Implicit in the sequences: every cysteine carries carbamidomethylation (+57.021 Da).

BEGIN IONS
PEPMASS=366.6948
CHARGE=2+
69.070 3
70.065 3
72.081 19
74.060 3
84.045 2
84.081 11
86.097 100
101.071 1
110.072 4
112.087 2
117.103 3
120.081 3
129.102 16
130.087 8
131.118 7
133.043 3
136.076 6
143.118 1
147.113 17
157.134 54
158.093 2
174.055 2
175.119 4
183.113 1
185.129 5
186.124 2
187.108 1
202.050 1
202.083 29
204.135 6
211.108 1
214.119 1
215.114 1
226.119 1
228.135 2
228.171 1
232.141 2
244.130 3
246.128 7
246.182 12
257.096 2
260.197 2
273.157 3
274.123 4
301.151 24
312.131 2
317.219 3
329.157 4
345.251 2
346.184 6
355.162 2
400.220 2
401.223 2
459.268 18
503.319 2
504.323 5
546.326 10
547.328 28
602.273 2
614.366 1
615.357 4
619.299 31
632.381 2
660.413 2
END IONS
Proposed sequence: SNVN(+0.98)AVK
Reliability: fairly high, 85%
Modified residues: deamidation on N4; Elemental formula: C30H53N9O12; Mass error: -8.6 ppm; Share of listed intensity explained: 28%
Fragment assignments:
72.081,imm V
84.081,imm K-17
129.102,y1-18
130.087,y1-17
147.113,y1
202.083,b2
228.171,y2-18
246.182,y2
273.157,a3
301.151,b3
317.219,y3

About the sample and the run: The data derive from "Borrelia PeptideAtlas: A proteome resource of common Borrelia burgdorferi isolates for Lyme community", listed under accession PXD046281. Derived from Borreliella burgdorferi. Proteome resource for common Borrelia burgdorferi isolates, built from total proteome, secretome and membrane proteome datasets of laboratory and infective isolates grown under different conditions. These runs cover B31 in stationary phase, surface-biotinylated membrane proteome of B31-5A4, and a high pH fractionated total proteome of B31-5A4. Conditions of this sample: run type: fraction series; strain: B31-5A4; extract: total proteome, high pH reversed-phase fractionation; fraction: fraction 1.